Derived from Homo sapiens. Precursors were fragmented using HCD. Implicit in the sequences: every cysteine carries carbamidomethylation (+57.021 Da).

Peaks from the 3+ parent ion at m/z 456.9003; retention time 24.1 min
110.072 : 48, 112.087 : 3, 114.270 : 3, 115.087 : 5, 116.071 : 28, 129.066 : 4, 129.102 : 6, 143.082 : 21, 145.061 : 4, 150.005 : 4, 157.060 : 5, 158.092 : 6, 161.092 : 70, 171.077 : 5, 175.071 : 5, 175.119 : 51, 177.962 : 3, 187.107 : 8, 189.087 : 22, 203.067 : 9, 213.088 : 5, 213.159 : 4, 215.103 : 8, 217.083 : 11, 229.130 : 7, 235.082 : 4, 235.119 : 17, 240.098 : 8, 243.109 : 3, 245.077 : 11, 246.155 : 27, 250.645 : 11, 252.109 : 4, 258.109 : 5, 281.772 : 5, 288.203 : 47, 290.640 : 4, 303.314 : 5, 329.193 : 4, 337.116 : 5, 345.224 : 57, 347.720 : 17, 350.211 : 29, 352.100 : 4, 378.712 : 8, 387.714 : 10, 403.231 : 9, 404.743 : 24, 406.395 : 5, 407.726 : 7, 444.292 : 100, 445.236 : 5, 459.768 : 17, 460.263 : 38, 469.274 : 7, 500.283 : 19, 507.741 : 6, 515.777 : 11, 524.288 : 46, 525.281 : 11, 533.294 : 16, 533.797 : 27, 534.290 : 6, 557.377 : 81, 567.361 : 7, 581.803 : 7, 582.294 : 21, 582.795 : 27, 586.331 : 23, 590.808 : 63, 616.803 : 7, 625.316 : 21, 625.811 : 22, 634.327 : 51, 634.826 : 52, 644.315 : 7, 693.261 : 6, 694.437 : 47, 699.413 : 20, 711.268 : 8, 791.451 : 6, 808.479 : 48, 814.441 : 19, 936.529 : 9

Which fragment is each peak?
y1 +R	175.119
y2 +A	246.155
y3 +V	345.224
y4 +V	444.292
y5 +L	557.377
y6 +H	694.437
y6^2+	347.720
y7 +N	808.479
y7^2+	404.743
y9^2+ +EQ	533.294
y10^2+ +D	590.808
y11^2+ +S	634.327
b2 +TS	189.087
y1-17	158.092
y2-17	229.130
y7-17	791.451
y8-17^2+	460.263
y9-18^2+	524.288
y10-18^2+	581.803
y10-17^2+	582.294
y11-18^2+	625.316
y11-17^2+	625.811
b2-18	171.077
a2	161.092
internal SD-28	175.071
internal SD	203.067
internal LV	213.159
internal DE-28	217.083
internal EQ-18	240.098
internal QN	243.109
internal DE	245.077
internal NH	252.109
internal EQ	258.109
imm(H)	110.072
imm(R-17)	112.087
y10-17^2+ iso1	582.795
y11^2+ iso1	634.826

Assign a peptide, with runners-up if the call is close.
TSDEQNHLVVAR (prob. 99%)

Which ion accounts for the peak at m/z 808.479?
The peak at m/z 808.479 is the ion y7, which here means the last 7 residues (NHLVVAR), charge 1+.

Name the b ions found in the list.
b2.

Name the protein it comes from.
Histone-binding protein RBBP7 (RBBP7, Q16576), residues 71 to 82.